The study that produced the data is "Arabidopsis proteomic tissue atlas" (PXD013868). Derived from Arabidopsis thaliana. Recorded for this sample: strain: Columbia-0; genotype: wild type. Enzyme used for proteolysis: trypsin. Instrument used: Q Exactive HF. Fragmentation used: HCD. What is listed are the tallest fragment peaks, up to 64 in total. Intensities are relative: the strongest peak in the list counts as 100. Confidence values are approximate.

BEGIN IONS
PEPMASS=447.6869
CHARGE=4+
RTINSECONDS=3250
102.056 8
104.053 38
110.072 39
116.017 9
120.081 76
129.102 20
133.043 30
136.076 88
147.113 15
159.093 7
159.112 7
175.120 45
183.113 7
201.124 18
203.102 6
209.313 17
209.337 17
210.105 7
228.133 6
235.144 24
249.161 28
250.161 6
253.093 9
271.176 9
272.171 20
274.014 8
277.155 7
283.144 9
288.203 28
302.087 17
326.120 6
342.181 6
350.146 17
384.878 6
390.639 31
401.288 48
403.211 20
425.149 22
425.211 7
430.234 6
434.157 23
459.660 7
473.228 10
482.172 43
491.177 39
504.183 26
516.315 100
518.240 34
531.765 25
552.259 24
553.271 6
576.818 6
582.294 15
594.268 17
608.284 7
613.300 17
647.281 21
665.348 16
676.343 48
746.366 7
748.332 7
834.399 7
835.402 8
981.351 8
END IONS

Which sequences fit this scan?
1. HC[Carbamidomethyl]HSEESNMC[Carbamidomethyl]DLLR (0.99)

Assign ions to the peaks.
y4 516.315 | y3 401.288 | y5 676.343 | y1 175.120 | b8-H2O²⁺ 482.172 | imm H 110.072 | b8²⁺ 491.177 | imm M 104.053 | b6²⁺ 390.639 | imm C(cam) 133.043 | y2 288.203 | b4-H2O 504.183 | b7²⁺ 434.157 | b7-H2O²⁺ 425.149 | y2-NH3 271.176 | imm E 102.056 | b8 981.351 | b5²⁺ 326.120
Looks chimeric with: HDPPFTEDMPR/3 at m/z 447.87, with b2 253.093 | y2 272.171 | b3 350.146 | y3 403.211 | y4 518.240 | b5 594.268 | y5 647.281 | y6 748.332